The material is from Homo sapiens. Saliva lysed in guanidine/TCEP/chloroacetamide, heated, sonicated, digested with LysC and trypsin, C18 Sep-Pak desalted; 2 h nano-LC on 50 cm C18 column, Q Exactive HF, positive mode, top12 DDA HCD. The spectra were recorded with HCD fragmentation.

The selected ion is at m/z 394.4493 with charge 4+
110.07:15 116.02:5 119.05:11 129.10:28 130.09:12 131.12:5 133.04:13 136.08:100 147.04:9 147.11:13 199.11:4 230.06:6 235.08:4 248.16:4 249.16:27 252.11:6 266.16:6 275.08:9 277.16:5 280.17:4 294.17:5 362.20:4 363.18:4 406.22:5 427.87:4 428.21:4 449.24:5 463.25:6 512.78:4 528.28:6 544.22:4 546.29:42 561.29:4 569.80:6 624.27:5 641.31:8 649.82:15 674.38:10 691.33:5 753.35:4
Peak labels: y1+ 147.11, y2+ 248.16, y3+ 362.20, y4+ 449.24, y5+ 546.29, y6+ 674.38, y7++ 406.22, y8++ 463.25, y9++ 512.78, y10++ 569.80, y11++ 649.82, b2+ 277.16, y1-H2O+ 129.10, y1-NH3+ 130.09, y5-H2O+ 528.28, y10-NH3++ 561.29, y11-NH3++ 641.31, a2+ 249.16, int NH 252.11, int HK 266.16, int C[Carbamidomethyl]N 275.08, imm H 110.07, imm C(cam) 133.04, imm Y 136.08
Top hit: YIC[Carbamidomethyl]NVNHKPSNTK - 99%
PTMs: carbamidomethylation on C3 | Calculated monoisotopic mass: 1573.7671 Da | Error: +0.6 ppm | Order not shown by the fragments: Y1-I2